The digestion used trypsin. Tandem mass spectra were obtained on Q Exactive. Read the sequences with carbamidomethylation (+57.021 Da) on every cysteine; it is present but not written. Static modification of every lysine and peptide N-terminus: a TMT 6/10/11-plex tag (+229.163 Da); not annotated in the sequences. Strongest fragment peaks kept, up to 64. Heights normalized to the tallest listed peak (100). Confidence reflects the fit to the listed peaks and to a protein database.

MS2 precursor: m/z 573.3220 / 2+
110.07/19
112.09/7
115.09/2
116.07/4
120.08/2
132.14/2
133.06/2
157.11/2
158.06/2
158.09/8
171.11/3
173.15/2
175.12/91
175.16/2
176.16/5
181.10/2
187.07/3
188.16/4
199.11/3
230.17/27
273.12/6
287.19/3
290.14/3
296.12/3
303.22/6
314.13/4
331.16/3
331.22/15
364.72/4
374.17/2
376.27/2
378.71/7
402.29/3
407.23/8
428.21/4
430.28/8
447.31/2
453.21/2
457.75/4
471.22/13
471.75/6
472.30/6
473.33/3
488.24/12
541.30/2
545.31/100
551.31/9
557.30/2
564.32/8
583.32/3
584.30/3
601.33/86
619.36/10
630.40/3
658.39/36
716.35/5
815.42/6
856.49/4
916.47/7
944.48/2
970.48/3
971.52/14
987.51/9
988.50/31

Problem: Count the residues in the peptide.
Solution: The peptide has 8 residues.

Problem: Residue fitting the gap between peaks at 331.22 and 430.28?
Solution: The spacing of 99.06 matches valine (V), whose residue mass is 99.07.

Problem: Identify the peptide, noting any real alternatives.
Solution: TVDLPTDR
Reliability: 99%
Close rivals: none found

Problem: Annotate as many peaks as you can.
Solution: Imm-R-NH3 (112.09); y_1-H2O (157.11); y_1-NH3 (158.09); internal-PT-CO (171.11); y_1 (175.12); internal-PT-H2O (181.10); internal-PT (199.11); cleaved tag (230.17); y_2-NH3 (273.12); y_2 (290.14); internal-PTD-H2O (296.12); a_1 (303.22); internal-PTD (314.13); b_1 (331.22); y_3-NH3 (374.17); a_2 (402.29); b_2 (430.28); y_4-NH3 (471.22); y_4 (488.24); b_3 (545.31); precursor-H2O++ (564.32); y_5-H2O (583.32); y_5-NH3 (584.30); y_5 (601.33); a_4 (630.40); b_4 (658.39); y_6 (716.35); y_7 (815.42); b_6 (856.49); b_7 (971.52)